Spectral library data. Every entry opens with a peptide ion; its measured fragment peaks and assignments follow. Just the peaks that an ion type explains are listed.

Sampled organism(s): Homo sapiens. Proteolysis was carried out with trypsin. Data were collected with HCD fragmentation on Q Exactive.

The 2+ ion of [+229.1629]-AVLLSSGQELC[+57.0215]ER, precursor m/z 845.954
- 133.043 (6) (immonium C(cam))
- 158.092 (5) (y1-NH3)
- 175.119 (38) (y1)
- 230.170 (100) (whole tag)
- 273.212 (16) (a1)
- 287.134 (7) (y2-NH3)
- 301.207 (50) (b1)
- 304.162 (53) (y2)
- 372.281 (16) (a2)
- 400.276 (37) (b2)
- 447.165 (7) (y3-NH3)
- 513.360 (41) (b3)
- 577.277 (14) (y4)
- 626.445 (23) (b4)
- 713.477 (4) (b5)
- 782.498 (5) (b6-H2O)
- 891.401 (6) (y7)
- 985.589 (4) (b8)
- 1065.462 (19) (y9)
- 1114.630 (5) (b9)
- 1178.545 (19) (y10)
- 1291.632 (18) (y11)
- 1390.704 (7) (y12)
Certainty: 99%

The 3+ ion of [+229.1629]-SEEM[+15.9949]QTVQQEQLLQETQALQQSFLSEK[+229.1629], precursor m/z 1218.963
- 230.170 (40) (whole tag)
- 301.151 (13) (int TQA)
- 368.156 (11) (int QQE-H2O)
- 371.192 (10) (int EQL)
- 376.276 (66) (y1)
- 386.167 (29) (int QQE)
- 446.245 (18) (b2)
- 505.318 (38) (y2)
- 575.287 (22) (b3)
- 592.351 (100) (y3)
- 705.434 (49) (y4)
- 786.384 (18) (b5-CH4SO)
- 852.503 (38) (y5)
- 887.432 (50) (b6-CH4SO)
- 939.536 (69) (y6)
- 986.499 (56) (b7-CH4SO)
- 1050.571 (21) (y7-NH3)
- 1067.594 (48) (y7)
- 1114.558 (57) (b8-CH4SO)
- 1178.630 (24) (y8-NH3)
- 1195.652 (41) (y8)
- 1242.615 (21) (b9-CH4SO)
- 1308.736 (36) (y9)
- 1371.660 (27) (b10-CH4SO)
- 1379.773 (26) (y10)
- 1499.719 (29) (b11-CH4SO)
- 1608.888 (10) (y12)
- 1612.798 (18) (b12-CH4SO)
- 1725.882 (12) (b13-CH4SO)
Certainty: 99%

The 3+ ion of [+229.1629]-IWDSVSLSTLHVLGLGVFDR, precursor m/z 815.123
- 120.081 (8) (immonium F)
- 158.092 (8) (y1-NH3)
- 173.128 (9) (int SL-CO)
- 175.119 (55) (y1)
- 201.124 (5) (int SL)
- 209.140 (29) (int HV-CO)
- 228.134 (4) (int GLG)
- 230.170 (32) (whole tag)
- 237.134 (18) (int HV)
- 251.150 (11) (int LH)
- 273.119 (9) (y2-NH3)
- 290.146 (4) (y2)
- 315.259 (16) (a1)
- 327.203 (7) (int GLGV)
- 343.254 (25) (b1)
- 350.219 (8) (int LHV)
- 420.188 (16) (y3-NH3)
- 529.333 (11) (b2)
- 556.813 (4) (y10(2+))
- 593.304 (17) (y5)
- 644.361 (52) (b3)
- 706.388 (12) (y6)
- 713.381 (13) (b4-H2O)
- 731.393 (52) (b4)
- 734.902 (13) (b11(2+))
- 746.383 (7) (y7-NH3)
- 763.409 (60) (y7)
- 784.443 (5) (b12(2+))
- 802.468 (8) (a5)
- 812.450 (8) (b5-H2O)
- 830.461 (44) (b5)
- 859.469 (5) (y8-NH3)
- 876.494 (100) (y8)
- 899.482 (34) (b6-H2O)
- 917.492 (52) (b6)
- 975.562 (67) (y9)
- 1012.569 (15) (b7-H2O)
- 1030.578 (19) (b7)
- 1099.598 (16) (b8-H2O)
- 1112.621 (45) (y10)
- 1117.609 (18) (b8)
- 1200.646 (37) (b9-H2O)
- 1218.654 (11) (b9)
- 1225.703 (9) (y11)
- 1313.731 (17) (b10-H2O)
- 1326.744 (6) (y12)
- 1331.740 (11) (b10)
- 1413.786 (7) (y13)
Certainty: 99%

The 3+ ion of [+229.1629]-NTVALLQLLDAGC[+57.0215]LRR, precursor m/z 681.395
- 133.043 (29) (immonium C(cam))
- 158.092 (7) (y1-NH3)
- 175.119 (54) (y1)
- 230.170 (49) (whole tag)
- 331.142 (16) (int GC[+57.0215]L)
- 344.214 (12) (b1)
- 366.700 (85) (y6(2+))
- 445.261 (23) (b2)
- 516.335 (8) (a3)
- 544.330 (33) (b3)
- 615.367 (100) (b4)
- 644.331 (10) (y5-NH3)
- 700.454 (7) (a5)
- 715.373 (16) (y6-NH3)
- 728.451 (95) (b5)
- 830.397 (16) (y7-NH3)
- 841.536 (32) (b6)
- 847.419 (7) (y7)
- 943.475 (12) (y8-NH3)
- 969.593 (16) (b7)
- 1056.563 (8) (y9-NH3)
- 1184.626 (7) (y10-NH3)
Certainty: 99%

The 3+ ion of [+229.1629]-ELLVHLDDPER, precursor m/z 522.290
- 158.092 (6) (y1-NH3)
- 175.119 (45) (y1)
- 199.108 (3) (int PE-CO)
- 223.155 (7) (int HL-CO)
- 227.103 (9) (int PE)
- 230.170 (50) (whole tag)
- 251.150 (9) (int HL)
- 304.161 (2) (y2)
- 331.218 (3) (a1)
- 359.213 (26) (b1)
- 366.177 (3) (int HLD)
- 383.203 (2) (y3-H2O)
- 384.188 (12) (y3-NH3)
- 401.214 (100) (y3)
- 411.258 (6) (b5(2+))
- 441.209 (4) (y7(2+))
- 444.302 (9) (a2)
- 472.297 (55) (b2)
- 481.205 (7) (int HLDD)
- 516.241 (10) (y4)
- 525.313 (3) (b7(2+))
- 557.387 (14) (a3)
- 582.825 (3) (b8(2+))
- 585.381 (90) (b3)
- 631.270 (10) (y5)
- 656.455 (7) (a4)
- 684.449 (54) (b4)
- 744.350 (16) (y6)
- 881.413 (7) (y7)
Certainty: 99%

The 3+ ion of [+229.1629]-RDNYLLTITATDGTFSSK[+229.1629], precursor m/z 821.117
- 120.081 (22) (immonium F)
- 136.076 (21) (immonium Y)
- 155.082 (14) (int TA-H2O)
- 173.093 (12) (int TA)
- 230.171 (100) (whole tag)
- 376.277 (73) (y1)
- 389.706 (11) (b4(2+))
- 446.249 (41) (b5(2+))
- 463.309 (44) (y2)
- 501.301 (5) (b2)
- 502.791 (50) (b6(2+))
- 544.311 (55) (b7-H2O(2+))
- 550.340 (69) (y3)
- 553.315 (49) (b7(2+))
- 600.852 (11) (b8-H2O(2+))
- 609.856 (19) (b8(2+))
- 651.374 (53) (b9-H2O(2+))
- 660.384 (17) (b9(2+))
- 697.410 (41) (y4)
- 761.377 (15) (b4-NH3)
- 778.406 (12) (b4)
- 798.455 (6) (y5)
- 855.481 (45) (y6)
- 863.496 (11) (a5)
- 874.471 (15) (b5-NH3)
- 891.490 (24) (b5)
- 970.507 (27) (y7)
- 976.576 (13) (a6)
- 987.549 (5) (b6-NH3)
- 1004.575 (14) (b6)
- 1071.556 (20) (y8)
- 1077.632 (11) (a7)
- 1087.614 (17) (b7-H2O)
- 1105.623 (14) (b7)
- 1142.587 (6) (y9)
- 1243.642 (12) (y10)
Certainty: 99%